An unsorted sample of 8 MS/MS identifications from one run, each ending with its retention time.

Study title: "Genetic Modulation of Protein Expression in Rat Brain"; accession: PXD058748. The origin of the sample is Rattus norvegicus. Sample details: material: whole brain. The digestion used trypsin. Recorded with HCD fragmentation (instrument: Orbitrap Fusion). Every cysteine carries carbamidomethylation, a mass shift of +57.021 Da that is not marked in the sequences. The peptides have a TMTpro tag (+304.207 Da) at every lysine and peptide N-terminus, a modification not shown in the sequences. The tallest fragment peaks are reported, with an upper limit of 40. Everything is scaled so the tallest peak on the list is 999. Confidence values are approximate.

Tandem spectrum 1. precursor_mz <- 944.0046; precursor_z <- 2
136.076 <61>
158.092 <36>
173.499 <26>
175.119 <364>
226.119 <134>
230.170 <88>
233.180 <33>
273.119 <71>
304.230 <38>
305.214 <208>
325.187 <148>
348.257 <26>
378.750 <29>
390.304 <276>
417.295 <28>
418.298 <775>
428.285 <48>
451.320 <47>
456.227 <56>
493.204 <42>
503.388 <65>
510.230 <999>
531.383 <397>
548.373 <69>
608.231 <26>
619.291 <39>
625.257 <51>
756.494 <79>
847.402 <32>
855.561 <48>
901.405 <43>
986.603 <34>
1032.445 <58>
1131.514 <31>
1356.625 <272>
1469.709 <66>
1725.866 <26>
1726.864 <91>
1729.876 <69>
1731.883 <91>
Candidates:
1. LLPQVMYLDGYDR (very high, 99%)
Annotation:
ion	m/z
y4	510.230
b1	418.298
b2	531.383
y1	175.119
a1	390.304
y11	1356.625
intact tag	305.214
internal PQV	325.187
internal PQ	226.119
b4	756.494
y2-NH3	273.119
y12	1469.709
a2	503.388
imm(Y)	136.076
y8	1032.445
internal PQVM	456.227
y5	625.257
b5	855.561
y7	901.405
y4-NH3	493.204
internal PQVMY	619.291
y1-NH3	158.092
b6	986.603
y9	1131.514
y5-NH3	608.231
Eluted at 93.1 min

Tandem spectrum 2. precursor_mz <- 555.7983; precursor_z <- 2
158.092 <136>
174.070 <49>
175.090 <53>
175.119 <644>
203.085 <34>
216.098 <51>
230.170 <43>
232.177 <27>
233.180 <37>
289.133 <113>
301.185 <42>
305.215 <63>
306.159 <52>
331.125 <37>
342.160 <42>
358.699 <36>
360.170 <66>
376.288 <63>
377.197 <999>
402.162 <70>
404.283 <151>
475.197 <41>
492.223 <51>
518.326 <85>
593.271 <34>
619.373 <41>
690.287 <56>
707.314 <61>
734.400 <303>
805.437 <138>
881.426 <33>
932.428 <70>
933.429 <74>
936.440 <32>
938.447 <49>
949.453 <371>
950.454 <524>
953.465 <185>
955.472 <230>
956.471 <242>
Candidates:
1. VNTDAMR (very high, 99%)
Annotation:
ion	m/z
y3	377.197
y1	175.119
b4	734.400
b1	404.283
b5	805.437
y1-NH3	158.092
y2-NH3	289.133
b2	518.326
internal NTDA	402.162
y3-NH3	360.170
a1	376.288
intact tag	305.215
y6	707.314
y6-NH3	690.287
internal AM-CO	175.090
y2	306.159
internal NT	216.098
y4	492.223
b3	619.373
y4-NH3	475.197
internal NTD	331.125
internal AM	203.085
y5	593.271
Eluted at 20.6 min

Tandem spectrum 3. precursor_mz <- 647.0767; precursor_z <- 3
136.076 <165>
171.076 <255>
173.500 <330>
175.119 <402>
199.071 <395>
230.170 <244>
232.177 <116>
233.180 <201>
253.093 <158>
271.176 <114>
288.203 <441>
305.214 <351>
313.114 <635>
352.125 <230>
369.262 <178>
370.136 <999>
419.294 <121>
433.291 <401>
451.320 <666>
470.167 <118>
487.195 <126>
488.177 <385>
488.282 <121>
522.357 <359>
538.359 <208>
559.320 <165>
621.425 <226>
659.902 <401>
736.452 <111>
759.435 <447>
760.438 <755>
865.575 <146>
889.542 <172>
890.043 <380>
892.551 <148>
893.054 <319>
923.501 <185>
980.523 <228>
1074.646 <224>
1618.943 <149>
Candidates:
1. KQPLQDVAK (very high, 99%)
Annotation:
ion	m/z
y1	451.320
b2++	433.291
b6++	659.902
y2	522.357
intact tag	305.214
y3	621.425
y7	1074.646
b4++	538.359
b1++	369.262
b2	865.575
y4	736.452
Eluted at 40.3 min

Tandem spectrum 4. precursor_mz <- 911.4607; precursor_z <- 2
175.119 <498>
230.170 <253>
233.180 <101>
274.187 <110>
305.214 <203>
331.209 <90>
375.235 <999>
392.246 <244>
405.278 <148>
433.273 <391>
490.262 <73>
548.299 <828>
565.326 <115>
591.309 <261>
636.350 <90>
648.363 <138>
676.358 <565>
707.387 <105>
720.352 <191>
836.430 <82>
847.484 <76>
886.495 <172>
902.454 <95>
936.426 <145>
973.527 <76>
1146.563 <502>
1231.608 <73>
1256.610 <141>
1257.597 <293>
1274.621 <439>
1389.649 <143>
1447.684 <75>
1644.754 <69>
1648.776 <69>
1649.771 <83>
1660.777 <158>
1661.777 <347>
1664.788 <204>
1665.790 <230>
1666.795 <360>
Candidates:
1. QDQPLSEETDTVR (very high, 99%)
Annotation:
ion	m/z
y3	375.235
b2	548.299
b3	676.358
y10	1146.563
y1	175.119
y11	1274.621
b1	433.273
y11-NH3	1257.597
y5	591.309
intact tag	305.214
y6	720.352
b5	886.495
a1	405.278
y8	936.426
y12	1389.649
y11-H2O	1256.610
a3	648.363
y2	274.187
parent-H2O++	902.454
b6	973.527
b10	1447.684
b8	1231.608
y4	490.262
Eluted at 27.4 min

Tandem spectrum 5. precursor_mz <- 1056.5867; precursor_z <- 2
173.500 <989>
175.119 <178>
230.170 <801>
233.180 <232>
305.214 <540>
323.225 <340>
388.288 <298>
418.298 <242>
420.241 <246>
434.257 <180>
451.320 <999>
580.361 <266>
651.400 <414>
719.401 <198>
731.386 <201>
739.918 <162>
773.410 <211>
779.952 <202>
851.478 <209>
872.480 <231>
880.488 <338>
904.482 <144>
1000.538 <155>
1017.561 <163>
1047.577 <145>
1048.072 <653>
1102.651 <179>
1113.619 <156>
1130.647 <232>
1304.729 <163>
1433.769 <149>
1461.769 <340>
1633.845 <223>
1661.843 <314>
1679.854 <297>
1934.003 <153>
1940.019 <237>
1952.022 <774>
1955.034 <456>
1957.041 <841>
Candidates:
1. EREAVQLMAEAEK (very high, 99%)
Annotation:
ion	m/z
y1	451.320
parent-NH3++	1048.072
intact tag	305.214
y3	651.400
b10	1461.769
b12	1661.843
y2	580.361
b7	1130.647
b5-NH3	872.480
a12	1633.845
b4-NH3	773.410
y5	851.478
b10++	731.386
b3	719.401
b1	434.257
a7	1102.651
y9-H2O	1304.729
b6	1017.561
b7-NH3	1113.619
b6-NH3	1000.538
a10	1433.769
parent-H2O++	1047.577
Eluted at 64.2 min

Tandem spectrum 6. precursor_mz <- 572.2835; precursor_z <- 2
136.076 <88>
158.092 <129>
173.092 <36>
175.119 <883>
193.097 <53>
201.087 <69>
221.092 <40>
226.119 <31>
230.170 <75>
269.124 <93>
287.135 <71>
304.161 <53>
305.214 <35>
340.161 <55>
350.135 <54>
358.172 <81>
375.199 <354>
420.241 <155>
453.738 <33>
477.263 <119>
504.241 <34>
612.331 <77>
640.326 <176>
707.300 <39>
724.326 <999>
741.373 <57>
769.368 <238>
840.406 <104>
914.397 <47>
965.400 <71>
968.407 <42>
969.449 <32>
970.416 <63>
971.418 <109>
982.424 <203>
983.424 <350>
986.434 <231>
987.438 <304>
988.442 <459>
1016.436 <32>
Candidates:
1. DGYEAER (very high, 99%)
Annotation:
ion	m/z
y6	724.326
y1	175.119
y3	375.199
b4	769.368
b3	640.326
b1	420.241
y1-NH3	158.092
b2	477.263
b5	840.406
imm(Y)	136.076
y3-NH3	358.172
a3	612.331
y2-NH3	287.135
internal EA	201.087
a4	741.373
internal GYE	350.135
internal GY-CO	193.097
y2	304.161
internal GY	221.092
y6-NH3	707.300
internal EA-CO	173.092
intact tag	305.214
y4	504.241
b6	969.449
Eluted at 13.7 min

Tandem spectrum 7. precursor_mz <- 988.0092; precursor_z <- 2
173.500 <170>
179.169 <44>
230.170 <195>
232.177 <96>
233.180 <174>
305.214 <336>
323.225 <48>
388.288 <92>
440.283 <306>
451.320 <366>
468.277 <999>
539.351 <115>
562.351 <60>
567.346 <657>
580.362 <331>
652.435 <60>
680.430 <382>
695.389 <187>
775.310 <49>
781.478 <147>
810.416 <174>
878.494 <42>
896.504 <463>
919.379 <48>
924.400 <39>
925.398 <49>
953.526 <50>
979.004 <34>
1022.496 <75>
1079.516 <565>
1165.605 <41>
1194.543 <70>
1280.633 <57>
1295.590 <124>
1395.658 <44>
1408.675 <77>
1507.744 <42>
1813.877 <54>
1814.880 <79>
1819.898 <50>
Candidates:
1. YVLTDGPDDDEK (very high, 99%)
Annotation:
ion	m/z
b1	468.277
b2	567.346
y7	1079.516
b5	896.504
b3	680.430
y1	451.320
intact tag	305.214
y2	580.362
a1	440.283
y3	695.389
y4	810.416
b4	781.478
y9	1295.590
a2	539.351
y10	1408.675
y6	1022.496
y8	1194.543
a3	652.435
y2-H2O	562.351
b9	1280.633
b6	953.526
b10	1395.658
y11	1507.744
b5-H2O	878.494
b8	1165.605
parent-H2O++	979.004
Eluted at 49.1 min

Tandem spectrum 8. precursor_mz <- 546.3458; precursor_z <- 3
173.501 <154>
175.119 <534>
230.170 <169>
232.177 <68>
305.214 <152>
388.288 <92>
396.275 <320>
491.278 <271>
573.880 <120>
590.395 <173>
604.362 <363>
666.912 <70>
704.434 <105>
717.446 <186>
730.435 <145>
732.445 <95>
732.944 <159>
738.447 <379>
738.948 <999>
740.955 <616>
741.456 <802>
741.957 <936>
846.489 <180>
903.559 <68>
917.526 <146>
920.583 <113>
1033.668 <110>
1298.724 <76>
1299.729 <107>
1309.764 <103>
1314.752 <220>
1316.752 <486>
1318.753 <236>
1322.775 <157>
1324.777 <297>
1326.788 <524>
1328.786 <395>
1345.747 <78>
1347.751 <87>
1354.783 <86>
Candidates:
1. GELLEAIKR (very high, 99%)
Annotation:
ion	m/z
y1	175.119
b3	604.362
y4++	396.275
b2	491.278
b4	717.446
b5	846.489
y2-NH3	590.395
intact tag	305.214
b6	917.526
y7++	573.880
y5	920.583
y6	1033.668
y5-NH3	903.559
Eluted at 67.3 min